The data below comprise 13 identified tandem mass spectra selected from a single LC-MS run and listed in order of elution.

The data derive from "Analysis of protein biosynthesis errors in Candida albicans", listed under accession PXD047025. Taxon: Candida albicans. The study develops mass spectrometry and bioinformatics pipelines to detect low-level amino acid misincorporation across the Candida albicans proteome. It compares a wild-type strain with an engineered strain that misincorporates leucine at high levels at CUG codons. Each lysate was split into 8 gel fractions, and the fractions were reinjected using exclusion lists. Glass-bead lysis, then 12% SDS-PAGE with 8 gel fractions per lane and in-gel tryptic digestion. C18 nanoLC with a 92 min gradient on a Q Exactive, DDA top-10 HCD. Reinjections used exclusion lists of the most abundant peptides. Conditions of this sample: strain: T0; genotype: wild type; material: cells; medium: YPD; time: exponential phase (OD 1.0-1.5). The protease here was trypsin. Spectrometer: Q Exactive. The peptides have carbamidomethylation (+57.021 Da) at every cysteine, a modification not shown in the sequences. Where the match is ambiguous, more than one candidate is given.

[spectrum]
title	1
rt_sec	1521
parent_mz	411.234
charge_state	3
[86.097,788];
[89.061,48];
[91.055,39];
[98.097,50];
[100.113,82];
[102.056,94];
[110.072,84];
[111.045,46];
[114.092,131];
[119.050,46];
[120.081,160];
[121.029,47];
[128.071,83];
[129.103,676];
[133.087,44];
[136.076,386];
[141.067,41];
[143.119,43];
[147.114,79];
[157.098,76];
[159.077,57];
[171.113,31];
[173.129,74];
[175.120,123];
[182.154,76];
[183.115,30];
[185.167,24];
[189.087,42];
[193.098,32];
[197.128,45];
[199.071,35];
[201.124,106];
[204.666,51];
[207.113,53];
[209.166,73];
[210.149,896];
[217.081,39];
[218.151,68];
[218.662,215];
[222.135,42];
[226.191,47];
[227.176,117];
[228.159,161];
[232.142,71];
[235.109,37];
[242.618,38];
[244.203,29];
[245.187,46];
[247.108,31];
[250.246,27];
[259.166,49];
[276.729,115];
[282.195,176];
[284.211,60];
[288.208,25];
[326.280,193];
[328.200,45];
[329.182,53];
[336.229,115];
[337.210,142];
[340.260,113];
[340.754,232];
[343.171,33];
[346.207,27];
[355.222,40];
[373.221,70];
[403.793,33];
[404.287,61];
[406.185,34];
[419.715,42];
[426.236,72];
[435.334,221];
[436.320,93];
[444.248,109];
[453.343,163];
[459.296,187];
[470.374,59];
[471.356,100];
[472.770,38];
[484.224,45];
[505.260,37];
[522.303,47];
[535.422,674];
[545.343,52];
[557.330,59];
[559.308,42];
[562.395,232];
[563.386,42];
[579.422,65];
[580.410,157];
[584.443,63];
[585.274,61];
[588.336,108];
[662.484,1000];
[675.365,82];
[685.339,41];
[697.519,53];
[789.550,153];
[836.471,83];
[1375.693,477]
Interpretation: KVESLSELQAK
Est. probability: 90%
Competing matches: none
Species: Candida albicans
Measured neutral mass: 1230.680 Da
Annotated peaks:
86.097 → imm(L/I)
129.103 → y1-18
459.296 → y4
444.248 → b4
588.336 → y5
201.124 → y2-17
102.056 → imm(E)
675.365 → y6
147.114 → y1
426.236 → b4-18
218.151 → y2
557.330 → b5
329.182 → y3-17
328.200 → y3-18
346.207 → y3

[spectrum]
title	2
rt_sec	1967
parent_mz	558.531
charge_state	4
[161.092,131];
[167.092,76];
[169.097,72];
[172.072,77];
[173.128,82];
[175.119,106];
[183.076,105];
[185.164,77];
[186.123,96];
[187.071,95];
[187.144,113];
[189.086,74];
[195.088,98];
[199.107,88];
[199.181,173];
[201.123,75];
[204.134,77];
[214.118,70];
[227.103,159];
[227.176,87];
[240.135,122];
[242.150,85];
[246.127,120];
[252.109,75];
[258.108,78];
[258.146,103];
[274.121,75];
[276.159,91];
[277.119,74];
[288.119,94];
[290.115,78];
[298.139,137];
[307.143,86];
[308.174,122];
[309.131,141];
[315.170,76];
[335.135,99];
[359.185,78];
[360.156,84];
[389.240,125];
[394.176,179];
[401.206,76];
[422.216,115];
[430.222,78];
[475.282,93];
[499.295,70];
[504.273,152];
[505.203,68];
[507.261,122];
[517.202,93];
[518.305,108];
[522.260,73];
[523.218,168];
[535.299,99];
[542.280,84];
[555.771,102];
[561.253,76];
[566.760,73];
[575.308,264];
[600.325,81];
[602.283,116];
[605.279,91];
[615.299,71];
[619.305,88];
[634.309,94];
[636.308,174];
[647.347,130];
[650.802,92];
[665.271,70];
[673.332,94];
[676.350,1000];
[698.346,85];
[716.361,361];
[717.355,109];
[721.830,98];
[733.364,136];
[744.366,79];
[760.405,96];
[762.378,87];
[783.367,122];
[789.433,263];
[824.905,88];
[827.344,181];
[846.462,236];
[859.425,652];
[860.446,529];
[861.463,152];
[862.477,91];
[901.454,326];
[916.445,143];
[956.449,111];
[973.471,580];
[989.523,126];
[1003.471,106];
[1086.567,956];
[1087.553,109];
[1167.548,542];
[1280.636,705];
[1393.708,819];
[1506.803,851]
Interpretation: AAADAGKTEDKSPEAITADLEK
Est. probability: 90%
Competing matches: none
Species: Candida albicans
Measured neutral mass: 2230.095 Da
Annotated peaks:
676.350 → y6
1086.567 → y10
575.308 → y5
789.433 → y7
504.273 → y4
298.139 → int. PEA
989.523 → y9
389.240 → y3
258.146 → y2-18
721.830 → b15(2+)
186.123 → a3
288.119 → int. TAD
673.332 → y19(3+)
276.159 → y2
258.108 → int. AAD
401.206 → int. ITAD
214.118 → b3

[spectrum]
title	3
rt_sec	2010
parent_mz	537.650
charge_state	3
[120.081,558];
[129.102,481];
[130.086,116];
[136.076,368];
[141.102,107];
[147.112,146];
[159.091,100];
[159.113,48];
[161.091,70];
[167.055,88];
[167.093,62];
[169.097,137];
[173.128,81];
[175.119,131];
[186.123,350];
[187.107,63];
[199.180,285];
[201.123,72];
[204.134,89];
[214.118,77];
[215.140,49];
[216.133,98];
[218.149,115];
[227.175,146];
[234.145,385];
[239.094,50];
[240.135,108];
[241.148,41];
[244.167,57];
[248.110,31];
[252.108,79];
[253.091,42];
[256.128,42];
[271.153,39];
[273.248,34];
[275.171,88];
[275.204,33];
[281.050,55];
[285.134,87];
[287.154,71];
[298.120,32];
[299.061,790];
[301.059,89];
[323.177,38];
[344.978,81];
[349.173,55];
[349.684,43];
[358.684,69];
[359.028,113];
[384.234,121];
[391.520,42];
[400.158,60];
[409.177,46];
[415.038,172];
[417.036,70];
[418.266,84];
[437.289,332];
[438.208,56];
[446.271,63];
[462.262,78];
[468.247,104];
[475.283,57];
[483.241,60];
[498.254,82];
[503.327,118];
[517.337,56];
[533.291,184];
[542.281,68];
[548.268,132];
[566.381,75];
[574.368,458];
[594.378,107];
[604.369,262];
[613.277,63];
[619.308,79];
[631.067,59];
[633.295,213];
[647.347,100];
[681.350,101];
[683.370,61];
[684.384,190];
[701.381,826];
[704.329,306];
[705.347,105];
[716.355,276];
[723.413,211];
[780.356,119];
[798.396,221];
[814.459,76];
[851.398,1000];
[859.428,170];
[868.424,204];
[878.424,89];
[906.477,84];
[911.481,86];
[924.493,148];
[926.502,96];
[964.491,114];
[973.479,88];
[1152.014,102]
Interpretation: NRIPIENSIASIRK
Est. probability: 90%
Competing matches: none
Species: Candida albicans
Measured neutral mass: 1609.928 Da
Annotated peaks:
129.102 → y1-18
574.368 → y5
723.413 → b6
924.493 → b8
147.112 → y1
384.234 → b3
503.327 → y4
130.086 → y1-17
594.378 → b5
906.477 → b8-18
566.381 → a5
241.148 → b4(2+)
271.153 → b2
Further peaks fit a co-eluting peptide: NVFHDGKLPAAIDSK [z=3] - b2 214.118, y2 234.145, y3 349.173, y5 533.291, b5 613.277, y7 701.381, b7 798.396

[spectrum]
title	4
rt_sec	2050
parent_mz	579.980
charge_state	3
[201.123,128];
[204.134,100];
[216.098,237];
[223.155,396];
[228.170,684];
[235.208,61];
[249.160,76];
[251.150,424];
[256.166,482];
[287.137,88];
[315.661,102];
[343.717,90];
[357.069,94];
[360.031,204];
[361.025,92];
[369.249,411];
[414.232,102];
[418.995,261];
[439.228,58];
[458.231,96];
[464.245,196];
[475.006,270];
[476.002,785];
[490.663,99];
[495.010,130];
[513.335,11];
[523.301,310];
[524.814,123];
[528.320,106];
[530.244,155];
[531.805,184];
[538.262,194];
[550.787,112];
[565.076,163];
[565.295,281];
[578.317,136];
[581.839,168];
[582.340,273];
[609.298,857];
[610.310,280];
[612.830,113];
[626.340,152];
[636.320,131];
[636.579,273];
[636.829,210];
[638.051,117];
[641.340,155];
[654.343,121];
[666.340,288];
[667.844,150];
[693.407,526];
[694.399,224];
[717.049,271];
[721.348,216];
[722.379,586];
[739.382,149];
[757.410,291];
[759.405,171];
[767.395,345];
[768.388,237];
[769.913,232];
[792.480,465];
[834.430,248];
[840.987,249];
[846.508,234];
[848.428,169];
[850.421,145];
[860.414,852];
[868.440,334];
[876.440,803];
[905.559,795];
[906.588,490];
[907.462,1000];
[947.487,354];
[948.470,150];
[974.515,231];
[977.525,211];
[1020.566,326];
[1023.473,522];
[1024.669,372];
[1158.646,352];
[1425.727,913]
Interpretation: AIKDDITITTTTSTTR
Est. probability: 90%
Competing matches: none
Species: Candida albicans
Measured neutral mass: 1736.918 Da
Annotated peaks:
1425.727 → y13
767.395 → y7
868.440 → y8
757.410 → b7
666.340 → y6
565.295 → y5
768.388 → y14-18(2+)
464.245 → y4
850.421 → y8-18
578.317 → b11-18(2+)

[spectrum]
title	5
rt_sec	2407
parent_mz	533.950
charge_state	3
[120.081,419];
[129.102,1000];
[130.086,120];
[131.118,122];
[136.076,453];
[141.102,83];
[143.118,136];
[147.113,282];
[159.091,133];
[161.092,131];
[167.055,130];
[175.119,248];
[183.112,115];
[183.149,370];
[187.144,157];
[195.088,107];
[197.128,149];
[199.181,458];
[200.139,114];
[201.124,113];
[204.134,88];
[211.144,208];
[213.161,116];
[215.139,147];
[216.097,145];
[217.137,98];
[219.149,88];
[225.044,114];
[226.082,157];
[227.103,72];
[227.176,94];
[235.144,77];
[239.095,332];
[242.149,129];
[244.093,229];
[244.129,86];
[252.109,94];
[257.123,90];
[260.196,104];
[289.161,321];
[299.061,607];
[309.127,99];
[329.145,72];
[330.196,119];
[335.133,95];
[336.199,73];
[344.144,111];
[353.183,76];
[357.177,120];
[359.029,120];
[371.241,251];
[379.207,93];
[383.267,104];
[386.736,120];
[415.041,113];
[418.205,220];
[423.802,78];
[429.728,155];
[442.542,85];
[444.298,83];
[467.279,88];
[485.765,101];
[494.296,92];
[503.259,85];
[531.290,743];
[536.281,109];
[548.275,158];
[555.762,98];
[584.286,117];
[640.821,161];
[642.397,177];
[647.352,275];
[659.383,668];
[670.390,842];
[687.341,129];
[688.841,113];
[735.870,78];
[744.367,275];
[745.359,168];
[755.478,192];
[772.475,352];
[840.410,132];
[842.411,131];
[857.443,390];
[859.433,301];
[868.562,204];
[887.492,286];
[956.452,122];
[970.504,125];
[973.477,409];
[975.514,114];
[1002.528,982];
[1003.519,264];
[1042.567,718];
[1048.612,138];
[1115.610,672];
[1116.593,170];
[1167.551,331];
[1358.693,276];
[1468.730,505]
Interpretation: IQNELDDIKLENR
Est. probability: 99%
Competing matches: none
Species: Candida albicans
Measured neutral mass: 1598.828 Da
Annotated peaks:
1002.528 → y8
531.290 → y4
1115.610 → y9
659.383 → y5
1468.730 → y12-18
772.475 → y6
289.161 → y2
887.492 → y7
1358.693 → y11
175.119 → y1
418.205 → y3
242.149 → b2
386.736 → y6(2+)
357.177 → int. NEL
330.196 → y5(2+)
344.144 → int. LDD

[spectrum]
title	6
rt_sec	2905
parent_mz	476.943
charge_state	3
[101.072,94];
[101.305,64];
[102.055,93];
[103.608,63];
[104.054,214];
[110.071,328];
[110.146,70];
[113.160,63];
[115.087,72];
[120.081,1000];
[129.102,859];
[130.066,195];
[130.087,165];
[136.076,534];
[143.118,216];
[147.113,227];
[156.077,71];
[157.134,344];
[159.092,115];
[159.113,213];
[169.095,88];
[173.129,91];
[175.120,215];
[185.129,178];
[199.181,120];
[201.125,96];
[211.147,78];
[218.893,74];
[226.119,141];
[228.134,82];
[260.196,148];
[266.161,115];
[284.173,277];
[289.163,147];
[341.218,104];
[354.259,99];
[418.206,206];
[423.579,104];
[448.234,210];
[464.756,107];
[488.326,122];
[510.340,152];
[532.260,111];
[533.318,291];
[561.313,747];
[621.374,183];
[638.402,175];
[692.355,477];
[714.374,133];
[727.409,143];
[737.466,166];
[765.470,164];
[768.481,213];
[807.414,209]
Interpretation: RFSGLMVQLLHK
Est. probability: 99%
Competing matches: none
Measured neutral mass: 1427.807 Da
Annotated peaks:
120.081 → imm(F)
129.102 → y1-18
561.313 → b5
692.355 → b6
110.071 → imm(H)
533.318 → a5
284.173 → y2
147.113 → y1
104.054 → imm(M)
448.234 → b4
621.374 → y5-17
638.402 → y5
737.466 → y6
130.087 → y1-17
510.340 → y4
266.161 → y2-18
341.218 → int. VQL
101.072 → imm(Q)

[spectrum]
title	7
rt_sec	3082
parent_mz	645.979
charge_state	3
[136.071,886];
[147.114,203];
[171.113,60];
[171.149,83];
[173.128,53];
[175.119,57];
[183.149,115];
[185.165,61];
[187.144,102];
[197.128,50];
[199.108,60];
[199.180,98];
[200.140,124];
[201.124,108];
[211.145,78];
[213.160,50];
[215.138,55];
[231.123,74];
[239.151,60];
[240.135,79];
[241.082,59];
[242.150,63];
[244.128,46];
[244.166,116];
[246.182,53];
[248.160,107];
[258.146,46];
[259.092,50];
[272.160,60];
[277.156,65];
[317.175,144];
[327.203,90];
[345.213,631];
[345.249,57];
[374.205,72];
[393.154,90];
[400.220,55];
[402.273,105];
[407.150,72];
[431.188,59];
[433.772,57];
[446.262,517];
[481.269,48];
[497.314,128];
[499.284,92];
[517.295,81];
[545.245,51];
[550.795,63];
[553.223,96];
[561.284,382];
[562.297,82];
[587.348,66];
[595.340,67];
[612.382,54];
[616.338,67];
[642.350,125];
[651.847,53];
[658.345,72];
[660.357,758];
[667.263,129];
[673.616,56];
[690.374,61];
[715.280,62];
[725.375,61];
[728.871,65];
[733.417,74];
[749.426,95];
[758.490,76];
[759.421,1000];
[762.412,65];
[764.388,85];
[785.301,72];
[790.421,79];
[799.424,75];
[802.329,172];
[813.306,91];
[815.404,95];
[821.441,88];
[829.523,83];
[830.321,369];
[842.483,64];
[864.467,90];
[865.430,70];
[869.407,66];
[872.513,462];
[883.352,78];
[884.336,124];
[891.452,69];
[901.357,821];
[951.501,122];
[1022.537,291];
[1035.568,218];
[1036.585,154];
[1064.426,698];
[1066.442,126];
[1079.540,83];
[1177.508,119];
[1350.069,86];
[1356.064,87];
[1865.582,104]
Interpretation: WGHGDNYAYLVVDTPTK
Est. probability: 99%
Competing matches: none
Species: Candida albicans
Measured neutral mass: 1934.915 Da
Annotated peaks:
759.421 → y7
901.357 → b8
660.357 → y6
1064.426 → b9
345.213 → y3
446.262 → y4
872.513 → y8
561.284 → y5
830.321 → b7
1035.568 → y9
147.114 → y1
802.329 → a7
667.263 → b6
642.350 → y6-18
884.336 → b8-17
1177.508 → b10
248.160 → y2
553.223 → b5
813.306 → b7-17
327.203 → y3-18
883.352 → b8-18
407.150 → b7-17(2+)
277.156 → int. YL
185.165 → int. LV-28
171.113 → int. TP-28
199.108 → int. TP
213.160 → int. LV

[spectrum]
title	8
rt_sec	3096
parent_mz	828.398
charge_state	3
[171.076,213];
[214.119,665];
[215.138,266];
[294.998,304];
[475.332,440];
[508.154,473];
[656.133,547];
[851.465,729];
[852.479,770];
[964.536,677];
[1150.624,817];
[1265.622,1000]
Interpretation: VNTYEYYNTANGEINFDTVKK
Est. probability: 90%
Competing matches: none
Species: Candida albicans
Measured neutral mass: 2482.172 Da
Annotated peaks:
1150.624 → y10
851.465 → y7
964.536 → y8
214.119 → b2
475.332 → y4

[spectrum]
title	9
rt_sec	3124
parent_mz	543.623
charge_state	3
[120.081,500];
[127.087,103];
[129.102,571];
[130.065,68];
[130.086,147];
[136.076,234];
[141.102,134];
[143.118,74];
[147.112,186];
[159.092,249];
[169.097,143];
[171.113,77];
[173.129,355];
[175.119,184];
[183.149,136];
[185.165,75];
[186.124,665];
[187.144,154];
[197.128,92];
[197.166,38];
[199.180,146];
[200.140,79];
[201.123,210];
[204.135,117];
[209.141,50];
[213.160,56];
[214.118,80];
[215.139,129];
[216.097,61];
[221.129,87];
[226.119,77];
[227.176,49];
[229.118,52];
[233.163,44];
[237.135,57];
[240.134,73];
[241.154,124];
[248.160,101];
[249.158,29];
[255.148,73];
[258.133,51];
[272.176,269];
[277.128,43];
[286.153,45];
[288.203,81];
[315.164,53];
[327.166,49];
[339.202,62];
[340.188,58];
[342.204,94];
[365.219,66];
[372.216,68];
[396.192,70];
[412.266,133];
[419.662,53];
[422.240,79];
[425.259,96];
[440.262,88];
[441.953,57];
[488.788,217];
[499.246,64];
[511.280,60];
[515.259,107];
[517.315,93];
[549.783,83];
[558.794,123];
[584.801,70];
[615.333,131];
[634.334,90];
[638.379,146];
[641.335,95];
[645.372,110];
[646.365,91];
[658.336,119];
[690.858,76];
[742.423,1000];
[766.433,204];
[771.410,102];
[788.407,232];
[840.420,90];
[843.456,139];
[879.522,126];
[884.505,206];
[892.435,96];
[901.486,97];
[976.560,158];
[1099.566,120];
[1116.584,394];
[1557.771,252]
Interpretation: NVWLTNLFNDHKK
Est. probability: 99%
Competing matches: none
Species: Candida albicans
Measured neutral mass: 1627.847 Da
Annotated peaks:
186.124 → a2
129.102 → y1-18
120.081 → imm(F)
1116.584 → y9
159.092 → imm(W)
788.407 → y6
147.112 → y1
130.086 → y1-17
412.266 → y3
615.333 → y10(2+)
558.794 → y9(2+)
515.259 → int. WLTN
901.486 → y7
641.335 → y5
549.783 → y9-18(2+)
214.118 → b2

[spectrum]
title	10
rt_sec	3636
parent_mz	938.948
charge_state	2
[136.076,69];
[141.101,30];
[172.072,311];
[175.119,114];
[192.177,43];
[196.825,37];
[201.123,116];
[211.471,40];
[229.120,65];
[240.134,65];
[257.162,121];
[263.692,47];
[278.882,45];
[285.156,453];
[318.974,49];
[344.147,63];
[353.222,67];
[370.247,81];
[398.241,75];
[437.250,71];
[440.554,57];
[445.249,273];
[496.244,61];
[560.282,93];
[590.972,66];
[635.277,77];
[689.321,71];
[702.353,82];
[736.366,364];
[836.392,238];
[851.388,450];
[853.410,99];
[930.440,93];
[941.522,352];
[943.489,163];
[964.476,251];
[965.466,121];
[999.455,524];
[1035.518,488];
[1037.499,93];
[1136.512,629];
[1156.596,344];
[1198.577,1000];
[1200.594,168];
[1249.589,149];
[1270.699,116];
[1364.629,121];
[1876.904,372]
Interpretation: GNIDLDIHYFEDGNVR
Est. probability: 99%
Competing matches: none
Species: Candida albicans
Measured neutral mass: 1875.881 Da
Annotated peaks:
1136.512 → y9
999.455 → y8
285.156 → b3
172.072 → b2
445.249 → y4
836.392 → y7
1249.589 → y10
1364.629 → y11
257.162 → a3
175.119 → y1
853.410 → y14(2+)
930.440 → prec-17(2+)
560.282 → y5
689.321 → y6
136.076 → imm(Y)
344.147 → int. DLD
496.244 → b5-17

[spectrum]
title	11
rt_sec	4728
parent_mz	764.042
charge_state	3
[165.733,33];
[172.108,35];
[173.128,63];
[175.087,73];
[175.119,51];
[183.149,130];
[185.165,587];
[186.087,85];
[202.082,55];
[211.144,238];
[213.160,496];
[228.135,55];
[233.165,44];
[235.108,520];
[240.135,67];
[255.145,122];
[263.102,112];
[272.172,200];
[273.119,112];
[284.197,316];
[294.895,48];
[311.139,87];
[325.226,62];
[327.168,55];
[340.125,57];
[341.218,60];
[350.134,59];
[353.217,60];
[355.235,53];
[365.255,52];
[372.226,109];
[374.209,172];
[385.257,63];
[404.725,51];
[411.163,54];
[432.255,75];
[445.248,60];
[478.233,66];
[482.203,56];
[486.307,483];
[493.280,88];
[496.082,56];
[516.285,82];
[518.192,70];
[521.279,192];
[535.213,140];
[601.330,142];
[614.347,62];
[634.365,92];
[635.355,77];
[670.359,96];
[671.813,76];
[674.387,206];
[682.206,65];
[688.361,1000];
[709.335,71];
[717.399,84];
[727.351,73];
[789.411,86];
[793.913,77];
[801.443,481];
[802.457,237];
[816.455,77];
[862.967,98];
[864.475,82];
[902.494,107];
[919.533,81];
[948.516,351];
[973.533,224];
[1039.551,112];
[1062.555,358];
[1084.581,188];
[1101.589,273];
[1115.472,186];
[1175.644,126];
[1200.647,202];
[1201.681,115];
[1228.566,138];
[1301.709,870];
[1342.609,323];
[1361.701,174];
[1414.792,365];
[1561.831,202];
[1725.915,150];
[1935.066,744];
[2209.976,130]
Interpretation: DFSNAVASHDALNFLSDTIPR
Est. probability: 99%
Competing matches: none
Species: Candida albicans
Measured neutral mass: 2289.104 Da
Annotated peaks:
688.361 → y6
235.108 → a2
486.307 → y4
801.443 → y7
1062.555 → y9
948.516 → y8
1342.609 → b13
272.172 → y2
1115.472 → b11
1361.701 → y12
601.330 → y5
535.213 → b5
1228.566 → b12
1175.644 → y10
255.145 → y2-17
263.102 → b2
273.119 → int. SNA
670.359 → y6-18
671.813 → b13(2+)
518.192 → b5-17
385.257 → y3
350.134 → b3
340.125 → int. SHD
411.163 → int. ASHD
175.119 → y1
Further peaks fit a co-eluting peptide: LVAAPLYFITVQALDKNEGVK [z=3] - b2 213.160, b3 284.197, b4 355.235, y6 674.387, y7 789.411, y8 902.494, y9 973.533, y10 1101.589, y12 1301.709, y13 1414.792, y17 1935.066

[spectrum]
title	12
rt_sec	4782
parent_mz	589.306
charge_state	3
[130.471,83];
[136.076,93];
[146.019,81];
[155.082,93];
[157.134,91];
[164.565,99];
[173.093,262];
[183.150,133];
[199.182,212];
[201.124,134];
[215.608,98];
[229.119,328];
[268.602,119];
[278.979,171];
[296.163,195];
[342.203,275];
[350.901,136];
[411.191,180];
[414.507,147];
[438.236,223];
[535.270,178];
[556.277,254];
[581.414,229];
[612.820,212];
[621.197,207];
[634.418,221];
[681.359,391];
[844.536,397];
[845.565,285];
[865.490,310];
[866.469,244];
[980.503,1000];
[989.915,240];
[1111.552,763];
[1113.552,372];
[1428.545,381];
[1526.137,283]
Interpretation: EALDLIMDAIDKAGYK
Est. probability: 90%
Competing matches: none
Species: Candida albicans
Measured neutral mass: 1764.896 Da
Annotated peaks:
980.503 → y9
1111.552 → y10
681.359 → y6
229.119 → int. LD
342.203 → int. LDL
173.093 → a2
556.277 → y10(2+)
438.236 → y4
612.820 → y11(2+)
296.163 → b3-18
411.191 → b4-18
201.124 → int. LD-28
136.076 → imm(Y)

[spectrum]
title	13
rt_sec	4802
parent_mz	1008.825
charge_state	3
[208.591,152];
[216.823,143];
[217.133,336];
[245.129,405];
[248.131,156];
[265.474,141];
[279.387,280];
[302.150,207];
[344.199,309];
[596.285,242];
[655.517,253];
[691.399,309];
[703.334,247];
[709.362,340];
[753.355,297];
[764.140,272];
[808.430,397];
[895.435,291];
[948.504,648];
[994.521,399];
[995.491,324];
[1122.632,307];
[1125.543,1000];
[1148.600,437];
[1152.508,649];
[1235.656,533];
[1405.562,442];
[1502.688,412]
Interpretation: GNSHSLLVADMPFGSFESSIEQATTTAVK
Est. probability: 90%
Competing matches: none
Species: Candida albicans
Measured neutral mass: 3023.453 Da
Annotated peaks:
1125.543 → b11
948.504 → y9
1235.656 → y12
1148.600 → y11
808.430 → b8
709.362 → b7
691.399 → y7
596.285 → b6
302.150 → int. PFG